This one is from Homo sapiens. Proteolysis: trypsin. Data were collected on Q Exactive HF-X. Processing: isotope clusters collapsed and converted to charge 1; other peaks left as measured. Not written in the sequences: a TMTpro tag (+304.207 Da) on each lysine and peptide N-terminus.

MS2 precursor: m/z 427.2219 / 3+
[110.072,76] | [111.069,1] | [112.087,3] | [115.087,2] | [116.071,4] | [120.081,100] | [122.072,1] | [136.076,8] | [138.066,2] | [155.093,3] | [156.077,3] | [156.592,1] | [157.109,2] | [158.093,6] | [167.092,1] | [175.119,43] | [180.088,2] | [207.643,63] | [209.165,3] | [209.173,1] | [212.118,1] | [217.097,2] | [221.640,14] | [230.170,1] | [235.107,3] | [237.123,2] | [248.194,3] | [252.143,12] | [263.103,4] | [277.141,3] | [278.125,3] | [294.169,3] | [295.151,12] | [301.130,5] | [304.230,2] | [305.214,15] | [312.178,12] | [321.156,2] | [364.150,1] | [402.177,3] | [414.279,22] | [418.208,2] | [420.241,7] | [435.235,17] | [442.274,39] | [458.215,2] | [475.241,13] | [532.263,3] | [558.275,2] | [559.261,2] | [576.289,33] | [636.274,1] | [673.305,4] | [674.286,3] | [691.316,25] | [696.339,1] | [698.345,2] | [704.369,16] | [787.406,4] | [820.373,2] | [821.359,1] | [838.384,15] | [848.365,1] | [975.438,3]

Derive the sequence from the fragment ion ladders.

For the precursor at m/z 427.2219 in charge state 3+, the neutral mass is 1278.644 Da.

y series (read from the C-terminus; start 19.018, water plus a proton):
y1 175.119: +156.101 = R
y2 312.178: +137.059 = H
y3 475.241: +163.063 = Y
y4 576.289: +101.048 = T
y5 691.316: +115.027 = D
y6 838.384: +147.068 = F
Going from the last y ion to the whole peptide (MH+): 441.27 = H with the terminal +304.21

b series, read from the N-terminus, starting from a proton (1.007):
b1 442.274: +441.267 = H with the terminal +304.21
b3 704.369: +262.095 = a mass that would fit D + F, or M + M

Result: HFDTYHR, 1278.643 Da (calculated).

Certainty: 99%
Assignments: 110.072 is imm(H) | 112.087 is imm(R-NH3) | 120.081 is imm(F) | 136.076 is imm(Y) | 156.592 is y2^2 | 157.109 is y1-H2O | 158.093 is y1-NH3 | 175.119 is y1 | 221.640 is b1^2 | 235.107 is internal FD-CO | 263.103 is internal FD | 294.169 is y2-H2O | 295.151 is y2-NH3 | 301.130 is internal YH | 305.214 is tag ion | 312.178 is y2 | 364.150 is internal FDT | 402.177 is internal TYH | 414.279 is a1 | 442.274 is b1 | 458.215 is y3-NH3 | 475.241 is y3 | 558.275 is y4-H2O | 559.261 is y4-NH3 | 576.289 is y4 | 673.305 is y5-H2O | 674.286 is y5-NH3 | 691.316 is y5 | 704.369 is b3 | 787.406 is b4-H2O | 820.373 is y6-H2O | 821.359 is y6-NH3 | 838.384 is y6